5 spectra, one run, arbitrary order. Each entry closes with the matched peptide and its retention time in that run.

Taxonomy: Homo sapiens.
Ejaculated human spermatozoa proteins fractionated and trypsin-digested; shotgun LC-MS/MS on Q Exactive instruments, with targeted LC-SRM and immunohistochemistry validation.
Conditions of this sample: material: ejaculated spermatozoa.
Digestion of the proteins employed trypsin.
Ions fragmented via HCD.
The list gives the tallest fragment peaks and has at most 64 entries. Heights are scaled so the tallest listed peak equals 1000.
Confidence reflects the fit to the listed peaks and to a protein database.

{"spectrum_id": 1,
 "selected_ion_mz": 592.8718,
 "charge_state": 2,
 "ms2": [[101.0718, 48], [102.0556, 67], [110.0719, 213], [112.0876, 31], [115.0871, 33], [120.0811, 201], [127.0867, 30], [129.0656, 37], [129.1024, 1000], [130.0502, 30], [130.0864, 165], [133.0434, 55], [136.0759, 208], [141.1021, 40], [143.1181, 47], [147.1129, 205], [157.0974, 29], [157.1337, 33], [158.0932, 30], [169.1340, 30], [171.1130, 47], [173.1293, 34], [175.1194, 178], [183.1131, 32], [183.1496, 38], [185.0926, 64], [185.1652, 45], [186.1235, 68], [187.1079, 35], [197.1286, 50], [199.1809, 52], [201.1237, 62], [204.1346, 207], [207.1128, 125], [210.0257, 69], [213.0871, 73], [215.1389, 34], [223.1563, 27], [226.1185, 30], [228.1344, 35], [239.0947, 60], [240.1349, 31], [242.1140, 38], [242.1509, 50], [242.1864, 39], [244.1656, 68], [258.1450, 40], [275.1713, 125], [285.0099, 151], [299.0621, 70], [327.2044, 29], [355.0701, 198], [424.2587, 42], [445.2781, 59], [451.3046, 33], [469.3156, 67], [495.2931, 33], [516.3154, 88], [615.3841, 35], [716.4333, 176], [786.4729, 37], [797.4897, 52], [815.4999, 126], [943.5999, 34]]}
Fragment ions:
  147.1129 y1
  204.1346 y2
  275.1713 y3
  445.2781 y5
  516.3154 y6
  615.3841 y7
  716.4333 y8
  815.4999 y9
  943.5999 y10
  129.0656 b2
  242.1509 b3
  469.3156 b5
  797.4897 b9
  129.1024 y1-H2O
  130.0864 y1-NH3
  186.1235 y2-H2O
  187.1079 y2-NH3
  258.1450 y3-NH3
  451.3046 b5-H2O
  101.0718 a2
  228.1344 internal-VAG
Call: AGIKVTVAGLAGK - secure, 99%
Eluted at 29.0 min

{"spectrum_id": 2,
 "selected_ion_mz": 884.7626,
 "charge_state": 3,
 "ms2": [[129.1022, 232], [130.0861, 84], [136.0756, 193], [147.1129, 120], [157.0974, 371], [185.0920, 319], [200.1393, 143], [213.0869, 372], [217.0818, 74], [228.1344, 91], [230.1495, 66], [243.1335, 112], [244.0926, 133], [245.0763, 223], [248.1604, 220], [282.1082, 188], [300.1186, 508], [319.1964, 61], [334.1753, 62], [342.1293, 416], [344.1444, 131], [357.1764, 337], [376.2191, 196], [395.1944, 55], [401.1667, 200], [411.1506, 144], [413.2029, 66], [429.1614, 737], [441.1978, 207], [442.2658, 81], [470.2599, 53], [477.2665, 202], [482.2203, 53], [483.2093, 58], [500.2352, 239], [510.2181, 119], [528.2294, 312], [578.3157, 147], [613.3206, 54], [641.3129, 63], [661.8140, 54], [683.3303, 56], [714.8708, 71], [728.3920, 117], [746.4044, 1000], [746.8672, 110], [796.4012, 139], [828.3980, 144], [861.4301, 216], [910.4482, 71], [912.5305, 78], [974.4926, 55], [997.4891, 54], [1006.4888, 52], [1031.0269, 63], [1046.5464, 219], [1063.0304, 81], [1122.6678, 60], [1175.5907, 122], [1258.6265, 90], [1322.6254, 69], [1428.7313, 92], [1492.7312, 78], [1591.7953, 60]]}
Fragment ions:
  147.1129 y1
  248.1604 y2
  319.1964 y3
  376.2191 y4
  477.2665 y5
  578.3157 y6
  746.4044 y8
  861.4301 y9
  1046.5464 y11
  1175.5907 y12
  1322.6254 y13
  661.8140 y13++
  1492.7312 y15
  746.8672 y15++
  828.3980 y16++
  1006.4888 y19++
  1063.0304 y20++
  185.0920 b2
  300.1186 b3
  429.1614 b4
  528.2294 b5
  641.3129 b6
  997.4891 b9
  129.1022 y1-H2O
  130.0861 y1-NH3
  230.1495 y2-H2O
  728.3920 y8-H2O
  1258.6265 y13-CH4SO
  1428.7313 y15-CH4SO
  714.8708 y15-CH4SO++
  1591.7953 y16-CH4SO
  796.4012 y16-CH4SO++
  974.4926 y19-CH4SO++
  1031.0269 y20-CH4SO++
  282.1082 b3-H2O
  411.1506 b4-H2O
  510.2181 b5-H2O
  157.0974 a2
  401.1667 a4
  500.2352 a5
  613.3206 a6
  200.1393 internal-NI-CO
  213.0869 internal-PD
  217.0818 internal-DE-CO
  228.1344 internal-NI
  243.1335 internal-LE
  244.0926 internal-EN
  245.0763 internal-DE
  334.1753 internal-IYG
  342.1293 internal-PDE
  344.1444 internal-DEV
  357.1764 internal-LEN
  441.1978 internal-PDEV
  470.2599 internal-LENI
  136.0756 imm(Y)
Call: SPDEVLENIYGLM(ox)EGKDPATTGATK - secure, 99%
Eluted at 45.6 min

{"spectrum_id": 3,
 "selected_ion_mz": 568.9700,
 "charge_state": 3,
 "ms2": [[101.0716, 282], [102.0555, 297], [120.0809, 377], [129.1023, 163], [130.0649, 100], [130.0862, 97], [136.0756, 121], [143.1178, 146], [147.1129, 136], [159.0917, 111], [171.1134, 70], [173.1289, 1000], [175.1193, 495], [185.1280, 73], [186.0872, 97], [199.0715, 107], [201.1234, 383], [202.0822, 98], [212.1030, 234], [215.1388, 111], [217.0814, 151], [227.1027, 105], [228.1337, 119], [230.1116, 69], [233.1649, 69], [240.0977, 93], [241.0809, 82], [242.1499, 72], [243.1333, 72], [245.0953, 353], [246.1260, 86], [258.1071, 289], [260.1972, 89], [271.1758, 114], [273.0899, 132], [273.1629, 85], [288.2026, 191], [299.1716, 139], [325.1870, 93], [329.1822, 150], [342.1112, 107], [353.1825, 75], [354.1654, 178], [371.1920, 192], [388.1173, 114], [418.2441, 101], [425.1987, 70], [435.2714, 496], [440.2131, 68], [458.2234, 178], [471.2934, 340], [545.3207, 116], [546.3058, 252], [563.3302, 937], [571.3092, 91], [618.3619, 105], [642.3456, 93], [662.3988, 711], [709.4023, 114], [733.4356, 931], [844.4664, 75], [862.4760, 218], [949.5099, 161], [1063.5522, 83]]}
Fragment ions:
  175.1193 y1
  288.2026 y2
  435.2714 y3
  563.3302 y4
  662.3988 y5
  733.4356 y6
  862.4760 y7
  949.5099 y8
  1063.5522 y9
  201.1234 b2
  329.1822 b3
  458.2234 b4
  571.3092 b5
  642.3456 b6
  271.1758 y2-NH3
  418.2441 y3-NH3
  545.3207 y4-H2O
  546.3058 y4-NH3
  844.4664 y7-H2O
  440.2131 b4-H2O
  173.1289 a2
  143.1178 internal-AV-CO
  171.1134 internal-AV
  185.1280 internal-LA
  186.0872 internal-AN
  199.0715 internal-SE-H2O
  202.0822 internal-NS
  215.1388 internal-EL-CO
  217.0814 internal-SE
  228.1337 internal-VQ
  230.1116 internal-QE-CO
  240.0977 internal-QE-H2O
  242.1499 internal-LQ
  243.1333 internal-EL
  258.1071 internal-QE
  299.1716 internal-LAN
  353.1825 internal-LQE-H2O
  371.1920 internal-LQE
  101.0716 imm(Q)
  102.0555 imm(E)
  120.0809 imm(F)
Call: SLQELANSEAVQFLR - secure, 99%
Eluted at 50.6 min

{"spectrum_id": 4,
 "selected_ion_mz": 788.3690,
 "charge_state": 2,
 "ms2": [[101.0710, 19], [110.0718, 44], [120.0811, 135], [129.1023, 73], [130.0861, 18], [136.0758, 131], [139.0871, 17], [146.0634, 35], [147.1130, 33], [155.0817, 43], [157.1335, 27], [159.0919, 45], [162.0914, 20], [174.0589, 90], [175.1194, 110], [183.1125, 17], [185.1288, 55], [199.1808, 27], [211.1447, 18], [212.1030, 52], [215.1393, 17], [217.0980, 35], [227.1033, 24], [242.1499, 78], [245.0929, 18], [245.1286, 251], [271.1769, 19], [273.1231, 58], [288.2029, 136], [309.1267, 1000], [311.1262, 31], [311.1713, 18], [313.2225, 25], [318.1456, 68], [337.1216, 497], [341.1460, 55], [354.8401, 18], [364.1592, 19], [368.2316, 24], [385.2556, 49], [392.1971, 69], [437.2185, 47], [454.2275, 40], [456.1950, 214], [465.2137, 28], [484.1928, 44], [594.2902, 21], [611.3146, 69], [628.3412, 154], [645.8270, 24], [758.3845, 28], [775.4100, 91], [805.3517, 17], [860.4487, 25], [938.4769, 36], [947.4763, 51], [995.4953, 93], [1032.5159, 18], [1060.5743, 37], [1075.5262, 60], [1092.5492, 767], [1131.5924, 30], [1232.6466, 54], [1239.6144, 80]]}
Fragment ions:
  175.1194 y1
  288.2029 y2
  628.3412 y5
  775.4100 y6
  938.4769 y7
  995.4953 y8
  1092.5492 y9
  1239.6144 y10
  174.0589 b1
  337.1216 b2
  484.1928 b3
  271.1769 y2-NH3
  611.3146 y5-NH3
  758.3845 y6-NH3
  1075.5262 y9-NH3
  146.0634 a1
  309.1267 a2
  456.1950 a3
  155.0817 internal-PG
  212.1030 internal-PN
  245.1286 internal-FP
  318.1456 internal-PGY
  341.1460 internal-PNE
  454.2275 internal-PNEL
  465.2137 internal-YFPG
  120.0811 imm(F)
  136.0758 imm(Y)
Call: (ac)-MYFPGYFPNELR - secure, 99%
Eluted at 55.9 min

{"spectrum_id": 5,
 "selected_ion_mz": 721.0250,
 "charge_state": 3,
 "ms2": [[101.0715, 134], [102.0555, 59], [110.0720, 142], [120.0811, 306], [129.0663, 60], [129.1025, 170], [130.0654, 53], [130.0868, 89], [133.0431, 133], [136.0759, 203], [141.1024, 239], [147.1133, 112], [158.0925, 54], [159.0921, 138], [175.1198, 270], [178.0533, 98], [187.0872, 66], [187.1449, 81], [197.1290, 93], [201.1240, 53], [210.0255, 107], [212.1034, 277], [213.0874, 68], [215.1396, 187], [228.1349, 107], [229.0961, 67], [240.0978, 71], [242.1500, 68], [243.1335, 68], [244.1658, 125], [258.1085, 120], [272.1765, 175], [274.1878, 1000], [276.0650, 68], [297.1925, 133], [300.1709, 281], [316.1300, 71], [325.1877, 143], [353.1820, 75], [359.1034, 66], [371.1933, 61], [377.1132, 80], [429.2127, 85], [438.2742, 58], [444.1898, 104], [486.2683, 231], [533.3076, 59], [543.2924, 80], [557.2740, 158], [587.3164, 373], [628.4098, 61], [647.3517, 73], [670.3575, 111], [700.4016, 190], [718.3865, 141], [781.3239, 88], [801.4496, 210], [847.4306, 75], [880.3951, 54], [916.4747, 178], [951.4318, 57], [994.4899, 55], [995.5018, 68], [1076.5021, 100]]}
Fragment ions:
  175.1198 y1
  274.1878 y2
  486.2683 y4
  587.3164 y5
  700.4016 y6
  801.4496 y7
  916.4747 y8
  1076.5021 y9
  300.1709 b2
  429.2127 b3
  557.2740 b4
  670.3575 b5
  158.0925 y1-NH3
  272.1765 a2
  187.1449 internal-TI-CO
  197.1290 internal-TI-H2O
  213.0874 internal-PD
  215.1396 internal-TI
  228.1349 internal-VQ
  240.0978 internal-EQ-H2O
  242.1500 internal-QI
  258.1085 internal-EQ
  276.0650 internal-C(cam)D
  316.1300 internal-WE
  353.1820 internal-EQI-H2O
  359.1034 internal-TC(cam)D-H2O
  371.1933 internal-EQI
  377.1132 internal-TC(cam)D
  444.1898 internal-WEQ
  101.0715 imm(Q)
  102.0555 imm(E)
  133.0431 imm(C(cam))
  159.0921 imm(W)
Call: LWEQIVQSTC(cam)DTITPDVR - secure, 99%
Eluted at 50.3 min